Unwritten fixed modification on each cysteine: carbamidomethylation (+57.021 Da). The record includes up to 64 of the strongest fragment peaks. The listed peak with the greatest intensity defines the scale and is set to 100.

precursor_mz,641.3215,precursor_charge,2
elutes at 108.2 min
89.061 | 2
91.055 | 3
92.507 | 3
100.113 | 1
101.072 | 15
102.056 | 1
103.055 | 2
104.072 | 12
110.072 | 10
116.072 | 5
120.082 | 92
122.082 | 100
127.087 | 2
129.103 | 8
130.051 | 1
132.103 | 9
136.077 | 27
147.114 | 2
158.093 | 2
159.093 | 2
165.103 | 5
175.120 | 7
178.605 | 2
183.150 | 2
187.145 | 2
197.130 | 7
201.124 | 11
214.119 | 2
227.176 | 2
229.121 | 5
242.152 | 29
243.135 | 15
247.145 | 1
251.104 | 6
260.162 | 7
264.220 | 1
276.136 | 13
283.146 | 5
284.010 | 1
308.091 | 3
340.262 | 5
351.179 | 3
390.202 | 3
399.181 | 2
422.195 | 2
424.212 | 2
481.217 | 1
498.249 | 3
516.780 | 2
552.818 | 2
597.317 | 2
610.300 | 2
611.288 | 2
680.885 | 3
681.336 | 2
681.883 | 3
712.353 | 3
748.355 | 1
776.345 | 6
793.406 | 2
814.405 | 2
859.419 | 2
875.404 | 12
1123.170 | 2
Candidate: VNHFVDYFQL
ID confidence: 0.99
PTMs: none
Elemental formula: C62H84N14O16
Precursor error: +7.4 ppm
Intensity explained: 48%
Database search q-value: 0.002
Organism: Ixodes scapularis
Observed mass: 1280.628 Da
Residues whose order the peaks leave open: V1-N2
Peak identities: 132.103 is y1; 260.162 is y2; 214.119 is b2; 351.179 is b3; 498.249 is b4; 597.317 is b5; 712.353 is b6; 875.404 is b7; 242.152 is y2-H2O; 243.135 is y2-NH3; 390.202 is y3-NH3; 481.217 is b4-NH3; 399.181 is int. NHF; 101.072 is Q immonium; 110.072 is H immonium; 120.082 is F immonium; 136.077 is Y immonium

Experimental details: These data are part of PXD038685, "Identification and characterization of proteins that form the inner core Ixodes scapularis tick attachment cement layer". The study's record names Ixodes scapularis and Oryctolagus cuniculus. Sample details: extract: urea protein extract, trypsin digest. Digestion of the proteins employed trypsin. The peptides were measured on Q Exactive HF.